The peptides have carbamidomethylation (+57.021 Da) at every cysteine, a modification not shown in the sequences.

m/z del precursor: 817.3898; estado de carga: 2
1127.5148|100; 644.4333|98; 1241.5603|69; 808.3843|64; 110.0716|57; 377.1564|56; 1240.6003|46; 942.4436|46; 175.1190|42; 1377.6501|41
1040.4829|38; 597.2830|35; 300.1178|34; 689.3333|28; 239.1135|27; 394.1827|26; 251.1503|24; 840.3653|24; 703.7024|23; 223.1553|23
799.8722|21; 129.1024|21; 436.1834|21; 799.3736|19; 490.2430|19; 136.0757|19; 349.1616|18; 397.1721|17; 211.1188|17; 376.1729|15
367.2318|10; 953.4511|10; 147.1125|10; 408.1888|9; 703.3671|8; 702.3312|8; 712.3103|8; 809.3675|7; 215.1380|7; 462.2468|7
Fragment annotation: 1127.5148: y9+, 808.3843: precursor-H2O++, 110.0716: H immonium, 377.1564: b3-NH3+, 1240.6003: y10+, 175.1190: y1+, 1377.6501: y11+, 1040.4829: y8+, 597.2830: y4+, 689.3333: y11++, 239.1135: b2-H2O+, 394.1827: b3+, 251.1503: int(HL), 840.3653: y6+, 223.1553: int(HL-CO), 490.2430: b4-NH3+, 136.0757: Y immonium, 376.1729: b3-H2O+, 953.4511: y7+, 712.3103: y5+
Top hit: QQHLSSLQDYMQR (0.99)
Mods: none
Formula: C68H108N22O23S
Mass error: -1.7 ppm
Matched intensity: 60%
Bond coverage: 9 of 12
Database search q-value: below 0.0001

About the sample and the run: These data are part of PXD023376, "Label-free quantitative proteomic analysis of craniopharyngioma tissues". The analysed material came from Homo sapiens. Digestion enzyme: trypsin. How were the spectra acquired? On Q Exactive Plus, using HCD.